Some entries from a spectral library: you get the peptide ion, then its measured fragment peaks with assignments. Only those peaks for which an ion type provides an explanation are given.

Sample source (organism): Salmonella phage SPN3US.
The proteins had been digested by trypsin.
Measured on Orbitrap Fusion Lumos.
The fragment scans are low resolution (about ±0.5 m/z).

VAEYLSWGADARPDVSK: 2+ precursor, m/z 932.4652
(136.08, 26) = immonium Y
(143.15, 22) = a2
(147.20, 12) = y1
(159.14, 9) = immonium W
(171.12, 70) = b2
(234.20, 17) = y2
(272.22, 10) = a3
(300.15, 100) = b3
(333.24, 14) = y3
(435.19, 28) = a4
(463.28, 28) = b4
(545.34, 18) = y5
(548.31, 10) = a5
(576.36, 10) = b5
(645.29, 24) = b6-H2O
(646.26, 9) = b6-H2O 13C
(701.45, 15) = y6 or y13++
(772.42, 77) = y7
(869.41, 9) = y8-H2O
(887.44, 23) = y8
(958.50, 14) = y9
(1015.49, 63) = y10
(1201.54, 24) = y11
(1288.59, 26) = y12
Certainty: confident

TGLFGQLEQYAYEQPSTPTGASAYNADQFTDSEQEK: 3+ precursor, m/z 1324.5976
(136.16, 54) = immonium Y
(147.13, 26) = y1
(272.19, 23) = b3
(404.16, 40) = y3
(419.32, 18) = b4
(533.24, 22) = y4
(576.34, 22) = a6
(587.25, 19) = b6-NH3
(604.27, 34) = b6
(620.25, 100) = y5
(699.40, 33) = b7-H2O
(717.50, 42) = b7
(718.41, 23) = b7 13C
(735.33, 65) = y6
(828.50, 18) = b8-H2O
(836.38, 86) = y7
(837.36, 24) = y7 13C
(846.44, 36) = b8
(974.49, 31) = b9
(975.57, 19) = b9 13C
(983.48, 53) = y8
(984.39, 38) = y8 13C
(1030.28, 78) = y19++
(1094.47, 30) = y9-NH3
(1111.56, 23) = y9
(1137.61, 27) = b10
(1208.70, 24) = b11
(1226.53, 21) = y10
Certainty: confident

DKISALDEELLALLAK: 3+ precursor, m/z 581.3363
(129.20, 20) = y1-H2O
(147.17, 16) = y1
(201.15, 12) = y2-NH3
(218.30, 27) = y2
(226.17, 14) = b2-H2O
(244.18, 17) = b2
(331.28, 26) = y3
(339.24, 17) = b3-H2O
(357.24, 16) = b3
(371.28, 13) = y7++
(444.34, 36) = y4
(501.39, 11) = b9++
(515.36, 100) = y5
(516.34, 14) = y5 13C
(628.43, 100) = y6 or b6
(741.51, 48) = y7
(743.33, 23) = b7
(870.52, 21) = y8
(872.34, 15) = b8
(1001.41, 35) = b9
(1114.53, 19) = b10 or y10
Certainty: confident

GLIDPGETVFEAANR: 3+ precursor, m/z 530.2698
(120.22, 67) = immonium F
(143.19, 43) = a2
(157.14, 12) = y1-H2O
(171.17, 24) = b2
(175.18, 28) = y1
(284.26, 38) = b3
(289.24, 12) = y2
(354.28, 14) = y6++
(360.26, 27) = y3
(383.28, 16) = b8-H2O++
(399.27, 24) = b4
(431.31, 100) = y4
(432.28, 12) = y4 13C
(560.33, 52) = y5
(707.45, 92) = y6
(783.38, 19) = b8
(806.44, 16) = y7
(907.49, 14) = y8
Certainty: confident